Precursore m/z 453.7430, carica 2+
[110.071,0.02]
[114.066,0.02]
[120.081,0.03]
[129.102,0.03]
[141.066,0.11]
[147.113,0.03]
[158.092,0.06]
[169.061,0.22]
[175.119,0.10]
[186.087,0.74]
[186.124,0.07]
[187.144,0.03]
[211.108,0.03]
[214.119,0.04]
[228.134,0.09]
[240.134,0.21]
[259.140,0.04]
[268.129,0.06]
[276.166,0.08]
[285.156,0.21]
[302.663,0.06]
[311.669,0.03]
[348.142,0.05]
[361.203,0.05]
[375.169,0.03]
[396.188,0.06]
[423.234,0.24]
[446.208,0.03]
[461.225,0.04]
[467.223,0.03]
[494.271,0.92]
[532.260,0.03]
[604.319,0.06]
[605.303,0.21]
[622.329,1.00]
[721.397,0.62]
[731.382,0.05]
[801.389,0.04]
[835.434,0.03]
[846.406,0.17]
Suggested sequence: ANVQAFTR
Probability correct: 99%
Modified residues: none; Elemental formula: C39H63N13O12; Share of listed intensity explained: 85%; Bond coverage: 7 of 7; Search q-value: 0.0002; Order taken from the database: none
What each peak is:
* 622.329 = y5
* 494.271 = y4
* 186.087 = b2
* 721.397 = y6
* 423.234 = y3
* 169.061 = b2-17
* 285.156 = b3
* 605.303 = y5-17
* 175.119 = y1
* 228.134 = int VQ
* 276.166 = y2
* 186.124 = int NV-28
* 396.188 = b4-17
* 268.129 = b3-17
* 158.092 = a2
* 302.663 = y5-18^2
* 604.319 = y5-18
* 361.203 = y6^2
* 259.140 = y2-17
* 214.119 = int NV
* 835.434 = y7
* 120.081 = immonium F
* 467.223 = b5-17
* 311.669 = y5^2

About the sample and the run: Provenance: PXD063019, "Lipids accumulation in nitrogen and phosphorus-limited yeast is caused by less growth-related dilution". The study covers Yarrowia lipolytica and Rhodotorula toruloides. Recorded for this sample: strain: IFO0880; material: cells; method: label-free data-dependent acquisition, Orbitrap Fusion Lumos. The protein sample was treated with trypsin for digestion. Method used for fragmentation: HCD.